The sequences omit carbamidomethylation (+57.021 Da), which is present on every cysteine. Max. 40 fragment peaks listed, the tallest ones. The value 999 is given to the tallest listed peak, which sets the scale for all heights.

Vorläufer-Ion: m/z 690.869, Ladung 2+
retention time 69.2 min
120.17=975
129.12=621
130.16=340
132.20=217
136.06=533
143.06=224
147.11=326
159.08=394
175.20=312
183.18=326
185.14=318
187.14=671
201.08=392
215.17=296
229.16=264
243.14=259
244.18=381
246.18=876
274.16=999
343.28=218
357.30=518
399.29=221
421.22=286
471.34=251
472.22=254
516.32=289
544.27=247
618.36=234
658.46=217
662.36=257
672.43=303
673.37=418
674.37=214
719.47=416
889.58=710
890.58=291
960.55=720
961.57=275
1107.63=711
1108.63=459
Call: SWFAGLTFNPLK (prob. 99%)
Modifications: none; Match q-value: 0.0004; Protein's organism: Exaiptasia diaphana; Measured neutral mass: 1379.723 Da; Order not shown by the fragments: S1-W2, G5-L6, P10-L11
Labelled peaks:
y1	147.11
y3	357.30
y4	471.34
y5	618.36
y6	719.47
y8	889.58
y9	960.55
y10	1107.63
b2	274.16
b3	421.22
b6	662.36
y1-H2O	129.12
y2-NH3	243.14
a2	246.18
immonium F	120.17
immonium W	159.08
y8 iso1	890.58
y9 iso1	961.57
y10 iso1	1108.63

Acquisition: The sample analysed here came from Exaiptasia diaphana. The sample: material: host tissue fraction (symbionts removed). The digest was prepared with trypsin. Tandem mass spectra were obtained on Orbitrap Fusion Lumos by means of HCD fragmentation. Low-resolution MS/MS; allow 0.5 m/z on fragment masses.